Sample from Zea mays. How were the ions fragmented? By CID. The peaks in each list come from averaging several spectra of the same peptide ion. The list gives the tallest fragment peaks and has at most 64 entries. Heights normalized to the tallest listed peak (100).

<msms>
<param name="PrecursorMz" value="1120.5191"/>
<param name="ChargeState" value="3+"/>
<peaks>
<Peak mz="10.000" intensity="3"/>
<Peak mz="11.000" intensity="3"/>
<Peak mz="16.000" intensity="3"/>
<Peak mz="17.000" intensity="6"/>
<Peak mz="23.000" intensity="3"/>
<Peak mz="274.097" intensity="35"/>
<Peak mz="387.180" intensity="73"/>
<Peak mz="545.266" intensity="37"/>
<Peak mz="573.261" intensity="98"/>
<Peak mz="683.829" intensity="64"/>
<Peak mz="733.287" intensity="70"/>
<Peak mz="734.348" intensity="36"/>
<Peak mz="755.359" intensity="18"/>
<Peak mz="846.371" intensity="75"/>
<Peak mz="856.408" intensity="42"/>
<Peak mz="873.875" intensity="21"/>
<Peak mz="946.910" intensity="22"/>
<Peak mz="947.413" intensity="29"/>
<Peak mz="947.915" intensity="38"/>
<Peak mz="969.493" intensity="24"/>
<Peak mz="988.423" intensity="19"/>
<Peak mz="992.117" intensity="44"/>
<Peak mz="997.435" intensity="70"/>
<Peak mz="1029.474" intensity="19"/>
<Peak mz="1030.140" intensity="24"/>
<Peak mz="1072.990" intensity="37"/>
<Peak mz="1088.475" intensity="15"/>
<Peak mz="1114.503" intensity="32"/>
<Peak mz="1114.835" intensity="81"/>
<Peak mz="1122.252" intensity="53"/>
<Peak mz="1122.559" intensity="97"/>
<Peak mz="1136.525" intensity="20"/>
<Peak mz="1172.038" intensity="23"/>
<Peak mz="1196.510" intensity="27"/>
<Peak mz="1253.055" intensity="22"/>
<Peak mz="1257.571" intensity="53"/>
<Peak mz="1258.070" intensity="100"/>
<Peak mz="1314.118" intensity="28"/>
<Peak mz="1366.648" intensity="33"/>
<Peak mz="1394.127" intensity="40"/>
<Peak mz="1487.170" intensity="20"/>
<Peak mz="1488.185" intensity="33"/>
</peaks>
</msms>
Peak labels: 856.41 y7 | 969.49 y8 | 1366.65 y12 | 683.83 y12^2+ | 734.35 y13^2+ | 1136.53 y20^2+ | 1172.04 y21^2+ | 1257.57 y23^2+ | 1314.12 y24^2+ | 1394.13 y25^2+ | 1487.17 y26^2+ | 1029.47 y27^3+ | 274.10 b3 | 387.18 b4 | 573.26 b5 | 733.29 b6 | 846.37 b7 | 1088.48 b10 | 946.91 b17^2+ | 997.44 b18^2+ | 988.42 b18-H2O^2+ | 545.27 a5 | 1114.50 precursor-H2O^3+ | 1114.84 precursor-NH3^3+ | 947.41 b17^2+ M+1 | 947.92 b17^2+ M+2 | 1258.07 y23^2+ M+1
First choice: SDALWC[Carbamidomethyl]LGNAQTSHGFFTPDNAIANEFFTK
Confidence: probable
Other contenders: none found
Bonds covered: 11 of 29; Residues the ladder does not order: S1-A3, G8-N9, Q11-F17, P19-A22, A24-K30